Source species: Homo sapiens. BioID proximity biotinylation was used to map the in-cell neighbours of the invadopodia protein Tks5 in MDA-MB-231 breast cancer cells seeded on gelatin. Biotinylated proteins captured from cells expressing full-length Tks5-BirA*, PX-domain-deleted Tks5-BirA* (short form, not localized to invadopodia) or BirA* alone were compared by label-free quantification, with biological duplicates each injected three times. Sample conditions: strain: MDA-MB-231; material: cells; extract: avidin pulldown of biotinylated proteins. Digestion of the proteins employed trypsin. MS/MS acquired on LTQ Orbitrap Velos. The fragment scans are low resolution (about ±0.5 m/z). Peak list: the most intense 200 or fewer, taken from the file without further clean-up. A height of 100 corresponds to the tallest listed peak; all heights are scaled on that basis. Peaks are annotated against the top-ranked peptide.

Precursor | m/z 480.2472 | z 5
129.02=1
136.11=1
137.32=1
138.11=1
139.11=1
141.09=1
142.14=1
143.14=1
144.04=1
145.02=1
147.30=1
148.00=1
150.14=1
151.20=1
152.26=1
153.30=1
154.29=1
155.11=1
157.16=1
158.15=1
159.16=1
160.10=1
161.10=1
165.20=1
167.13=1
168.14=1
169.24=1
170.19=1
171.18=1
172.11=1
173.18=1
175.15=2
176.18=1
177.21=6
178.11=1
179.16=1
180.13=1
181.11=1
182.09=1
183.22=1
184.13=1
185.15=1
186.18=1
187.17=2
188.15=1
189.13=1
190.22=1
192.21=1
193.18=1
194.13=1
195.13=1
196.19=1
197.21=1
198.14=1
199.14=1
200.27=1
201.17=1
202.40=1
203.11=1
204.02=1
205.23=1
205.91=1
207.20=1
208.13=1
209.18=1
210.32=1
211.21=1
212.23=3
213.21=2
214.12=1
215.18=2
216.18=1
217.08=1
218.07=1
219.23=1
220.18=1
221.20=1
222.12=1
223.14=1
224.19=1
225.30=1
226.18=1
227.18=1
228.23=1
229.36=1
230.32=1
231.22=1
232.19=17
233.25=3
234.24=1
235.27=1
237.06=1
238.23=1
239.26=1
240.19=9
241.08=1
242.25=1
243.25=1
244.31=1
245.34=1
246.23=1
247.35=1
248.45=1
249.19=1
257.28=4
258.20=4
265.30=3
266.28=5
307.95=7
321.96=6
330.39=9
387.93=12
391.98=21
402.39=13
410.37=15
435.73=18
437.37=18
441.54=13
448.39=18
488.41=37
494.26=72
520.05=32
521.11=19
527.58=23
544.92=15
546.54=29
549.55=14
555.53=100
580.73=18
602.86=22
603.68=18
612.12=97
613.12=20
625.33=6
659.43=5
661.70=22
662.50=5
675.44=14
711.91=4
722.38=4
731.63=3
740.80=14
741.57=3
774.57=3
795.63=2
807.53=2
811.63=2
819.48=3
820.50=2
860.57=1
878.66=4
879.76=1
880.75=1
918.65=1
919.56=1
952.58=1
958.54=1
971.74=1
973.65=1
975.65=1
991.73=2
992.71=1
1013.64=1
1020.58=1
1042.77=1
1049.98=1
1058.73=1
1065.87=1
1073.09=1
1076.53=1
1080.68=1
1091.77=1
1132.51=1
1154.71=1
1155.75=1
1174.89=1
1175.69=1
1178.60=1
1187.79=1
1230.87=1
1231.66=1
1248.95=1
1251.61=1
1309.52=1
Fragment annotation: y(2) +GR (232.19); y(9)++ (520.05); y(10)++ +A (555.53); y(11)++ +L (612.12); y(12)++ +V (661.70); y(12)+++ (441.54); y(13)++ +T (711.91); y(14)++ +G (740.80); y(14)+++ (494.26); y(16)+++ +C(+57.02)V (580.73); b(3) +(+57.02)-FKD (448.39); b(5) +PN (659.43); b(5)++ (330.39); b(6) +C(+57.02) (819.48); b(6)++ (410.37); b(8)++ +VG (488.41); y(10)-H2O++ (546.54); y(11)-H2O++ (602.86); a(1) (177.21); b(6) isotope (820.50)
What it could be:
- (+57.02)-FKDPNC(+57.02)VGTVLASRPHTLDGR, probability 55%
- FKD(+57.02)PNC(+57.02)VGTVLASRPHTLDGR, probability 15%
- FK(+57.02)DPNC(+57.02)VGTVLASRPHTLDGR, probability 5%
Observed mass: 2396.200 Da